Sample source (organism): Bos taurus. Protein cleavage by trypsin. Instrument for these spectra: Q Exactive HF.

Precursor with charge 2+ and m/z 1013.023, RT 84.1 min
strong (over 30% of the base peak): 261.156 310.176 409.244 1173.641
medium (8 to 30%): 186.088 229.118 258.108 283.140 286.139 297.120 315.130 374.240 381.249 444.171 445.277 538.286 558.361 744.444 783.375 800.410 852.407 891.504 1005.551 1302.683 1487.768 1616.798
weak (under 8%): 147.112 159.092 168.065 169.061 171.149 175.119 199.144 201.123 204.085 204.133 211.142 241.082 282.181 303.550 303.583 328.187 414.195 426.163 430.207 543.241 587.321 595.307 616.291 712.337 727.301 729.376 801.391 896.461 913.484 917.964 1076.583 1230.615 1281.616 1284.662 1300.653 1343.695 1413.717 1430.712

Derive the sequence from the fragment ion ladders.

Precursor m/z = 1013.023, charge = 2+, neutral mass = 2024.031 Da.

y series, read from the C-terminus, beginning at water plus a proton (19.018):
y1 147.112: +128.094 = K
y2 204.133: +57.021 = G
y3 261.156: +57.023 = G
y4 374.240: +113.084 = L/I
y5 445.277: +71.037 = A
y6 558.361: +113.084 = L/I
y7 744.444: +186.083 = W
y8 891.504: +147.060 = F
y9 1005.551: +114.047 = N
y10 1076.583: +71.032 = A
y11 1173.641: +97.058 = P
y12 1302.683: +129.042 = E
y14 1487.768: +185.085 = possibly A + N, or G + Q
y15 1616.798: +129.030 = E
From the final y ion to the whole peptide (MH+): 408.24 = a gap, left open

From a start of one proton (1.007), the b ions read from the N-terminal end:
b(n) 310.176: +309.169 = a gap, left open
b(n) 409.244: +99.068 = V
b(n) 538.286: +129.042 = E
b(n) 595.307: +57.021 = G
b(n) 852.407: +257.100 = possibly A + W, or E + Q
b(n) 1281.616: +429.209 = a gap, left open

b 595.307 plus y 1302.683 differs from the neutral mass plus two protons by 128.06 = Q

Putting the steps together: <gap 309.169>VEGQEPANFWLALGGK. This is not a full sequence. Each L may be isoleucine.

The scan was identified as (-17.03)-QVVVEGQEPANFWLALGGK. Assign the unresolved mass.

309.169 Da is (-17.03)-QVV, whose residues add up to 309.169.
Whole peptide: calculated 2024.037 Da, measured 2024.031.

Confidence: 99%
Assigned peaks: y1 = 147.112 | immonium W = 159.092 | internal VV-CO = 171.149 | internal GQ = 186.088 | internal VV = 199.144 | internal VE-CO = 201.123 | y2 = 204.133 | internal VE = 229.118 | internal QE = 258.108 | y3 = 261.156 | a3 = 282.181 | internal PAN = 283.140 | internal VEG = 286.139 | internal EGQ-H2O = 297.120 | b3 = 310.176 | internal EGQ = 315.130 | internal VVE = 328.187 | y4 = 374.240 | a4 = 381.249 | b4 = 409.244 | internal VEGQ = 414.195 | internal PANF = 430.207 | internal EGQE = 444.171 | y5 = 445.277 | b5 = 538.286 | y6 = 558.361 | y11++ = 587.321 | b6 = 595.307 | internal PANFW = 616.291 | internal PANFWL = 729.376 | y7 = 744.444 | b8 = 852.407 | y8 = 891.504 | y9 = 1005.551 | y10 = 1076.583 | y11 = 1173.641 | b12 = 1281.616 | y12-H2O = 1284.662 | y12 = 1302.683 | y13-NH3 = 1413.717 | y14 = 1487.768 | y15 = 1616.798